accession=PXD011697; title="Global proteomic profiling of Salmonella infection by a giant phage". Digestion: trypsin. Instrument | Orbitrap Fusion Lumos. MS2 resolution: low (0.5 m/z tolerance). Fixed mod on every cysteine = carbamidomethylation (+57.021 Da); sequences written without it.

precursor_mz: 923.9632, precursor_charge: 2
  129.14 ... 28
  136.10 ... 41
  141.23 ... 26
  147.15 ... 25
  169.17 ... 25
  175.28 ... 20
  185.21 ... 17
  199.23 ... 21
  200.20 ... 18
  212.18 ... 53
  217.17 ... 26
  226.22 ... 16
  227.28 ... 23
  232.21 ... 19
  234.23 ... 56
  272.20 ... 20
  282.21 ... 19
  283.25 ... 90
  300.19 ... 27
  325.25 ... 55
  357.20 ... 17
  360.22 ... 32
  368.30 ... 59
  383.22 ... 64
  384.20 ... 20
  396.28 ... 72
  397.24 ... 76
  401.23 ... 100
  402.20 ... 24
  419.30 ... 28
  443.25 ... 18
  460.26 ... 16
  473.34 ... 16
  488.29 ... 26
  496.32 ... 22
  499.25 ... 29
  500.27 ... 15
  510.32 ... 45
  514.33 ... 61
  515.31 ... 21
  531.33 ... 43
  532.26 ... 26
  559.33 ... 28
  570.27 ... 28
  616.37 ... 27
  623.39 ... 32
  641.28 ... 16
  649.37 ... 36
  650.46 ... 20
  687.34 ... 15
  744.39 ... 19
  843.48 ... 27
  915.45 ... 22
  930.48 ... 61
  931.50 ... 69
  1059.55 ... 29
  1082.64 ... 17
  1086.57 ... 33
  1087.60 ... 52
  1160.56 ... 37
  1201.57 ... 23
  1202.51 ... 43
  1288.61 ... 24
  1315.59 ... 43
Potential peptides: {"APNLYQTSEGYLLYSK": "99%"}
Mods: none
Precursor error: -1.6 ppm
Share of listed intensity explained: 35%
Backbone bonds with an ion: 12 of 15
Residues the ladder does not order: A1-P2, S8-E9, G10-Y11
Fragment assignments: b3 = 283.25; y3 = 397.24; b4 = 396.28; y2 = 234.23; y4 = 510.32; a5 = 531.33; immonium Y = 136.10; y10 = 1160.56; y5 = 623.39; y9 = 1059.55; y1-H2O = 129.14; b5 = 559.33; y7 = 843.48; y2-NH3 = 217.17; a2 = 141.23; y1 = 147.15; b2 = 169.17; y11 = 1288.61; b6 = 687.34